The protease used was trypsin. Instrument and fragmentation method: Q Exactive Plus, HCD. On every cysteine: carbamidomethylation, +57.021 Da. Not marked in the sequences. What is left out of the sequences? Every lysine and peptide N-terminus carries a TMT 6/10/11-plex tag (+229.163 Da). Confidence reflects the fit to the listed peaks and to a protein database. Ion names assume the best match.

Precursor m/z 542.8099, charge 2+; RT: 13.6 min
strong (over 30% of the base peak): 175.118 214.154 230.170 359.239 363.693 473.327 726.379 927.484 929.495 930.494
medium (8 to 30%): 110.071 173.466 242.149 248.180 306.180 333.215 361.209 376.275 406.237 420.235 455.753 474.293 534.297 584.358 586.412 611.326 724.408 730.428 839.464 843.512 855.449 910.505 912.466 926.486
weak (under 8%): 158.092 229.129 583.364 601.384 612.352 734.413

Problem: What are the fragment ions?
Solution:
* 175.118 = y1
* 359.239 = y3
* 611.326 = y5
* 724.408 = y6
* 361.209 = b1
* 474.293 = b2
* 726.379 = b4
* 363.693 = b4(2+)
* 839.464 = b5
* 420.235 = b5(2+)
* 910.505 = b6
* 455.753 = b6(2+)
* 158.092 = y1-NH3
* 229.129 = y2-NH3
* 333.215 = a1
* 534.297 = precursor-NH3(2+)
* 110.071 = H immonium
* 230.170 = intact tag

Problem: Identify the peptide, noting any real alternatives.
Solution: MLHDIAR [98%]